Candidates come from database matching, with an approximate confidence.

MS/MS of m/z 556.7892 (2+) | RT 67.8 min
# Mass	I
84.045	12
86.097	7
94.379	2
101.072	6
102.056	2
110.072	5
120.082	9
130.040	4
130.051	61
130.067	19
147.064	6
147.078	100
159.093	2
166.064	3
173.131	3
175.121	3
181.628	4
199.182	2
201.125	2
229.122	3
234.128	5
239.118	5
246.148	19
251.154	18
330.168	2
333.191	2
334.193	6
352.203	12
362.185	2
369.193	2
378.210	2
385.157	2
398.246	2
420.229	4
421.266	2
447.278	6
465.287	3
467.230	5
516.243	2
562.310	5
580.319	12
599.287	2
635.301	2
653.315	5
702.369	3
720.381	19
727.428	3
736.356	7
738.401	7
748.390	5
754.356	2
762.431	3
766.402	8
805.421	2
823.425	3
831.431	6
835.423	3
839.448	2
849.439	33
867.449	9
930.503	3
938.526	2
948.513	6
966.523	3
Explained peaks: y1 +Q (147.078); y2 +V (246.148); b2 +IH (251.154); b3 +T (352.203); b4 +I (465.287); b5 +D (580.319); b6 +W (766.402); b7 +T (867.449); b8 +V (966.523); y1-NH3 (130.051); y2-NH3 (229.122); y3-NH3 (330.168); b3-H2O (334.193); b4-H2O (447.278); b5-H2O (562.310); b6-H2O (748.390); b7-H2O (849.439); b8-H2O (948.513); a6 (738.401); a7 (839.448); a8 (938.526); int(TV-CO) (173.131); int(TV) (201.125); int(HT) (239.118); int(HTID) (467.230); Q-NH3 immonium (84.045); L/I immonium (86.097); Q immonium (101.072); H immonium (110.072); W immonium (159.093)
Possible identities:
1) IHTIDWTVQ, 99%
Share of listed intensity explained: 73%
Cleavages seen: 7 of 8
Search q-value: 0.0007
Observed mass: 1111.564 Da
Specificity: one end was not made by the enzyme

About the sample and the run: Sample organism: Arabidopsis thaliana. Conditions of this sample: genotype: DCS2 overexpression (YFP tag); treatment: immunoprecipitation bait DCS2 (YFP tag). Cleavage enzyme: trypsin. Fragmentation: HCD; instrument: Orbitrap Fusion.